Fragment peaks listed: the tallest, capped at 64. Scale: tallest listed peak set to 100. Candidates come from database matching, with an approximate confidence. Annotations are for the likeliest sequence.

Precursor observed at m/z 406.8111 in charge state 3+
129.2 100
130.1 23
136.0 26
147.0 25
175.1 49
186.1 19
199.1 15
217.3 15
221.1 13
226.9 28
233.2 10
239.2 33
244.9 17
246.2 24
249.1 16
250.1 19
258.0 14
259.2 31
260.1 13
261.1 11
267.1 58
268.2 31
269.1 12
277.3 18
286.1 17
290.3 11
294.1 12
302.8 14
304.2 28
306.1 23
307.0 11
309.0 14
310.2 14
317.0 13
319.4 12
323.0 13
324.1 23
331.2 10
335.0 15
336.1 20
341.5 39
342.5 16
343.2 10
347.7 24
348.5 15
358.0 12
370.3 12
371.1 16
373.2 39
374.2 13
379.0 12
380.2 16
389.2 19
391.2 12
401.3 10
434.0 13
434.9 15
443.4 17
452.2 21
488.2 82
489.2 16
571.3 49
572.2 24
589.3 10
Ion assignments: 175.1 is y1, 304.2 is y2, 267.1 is b2, 324.1 is b3, 452.2 is b4, 373.2 is y3-H3PO4, 249.1 is b2-H2O, 239.2 is a2
Putative peptide: HEGKT[+79.9663]DS[+79.9663]ER [0.99]
Modified residues: phosphorylation on T5 and phosphorylation on S7
Precursor error: -0.0 ppm
Matched intensity: 19%
Bond coverage: 5 of 8
Species: Mus musculus
Stretches of unproven order: H1-E2, T5-S7

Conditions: In terms of species, the sample is from Mus musculus. Analysis was carried out on Orbitrap Fusion Lumos. Low-resolution MS/MS; allow 0.5 m/z on fragment masses.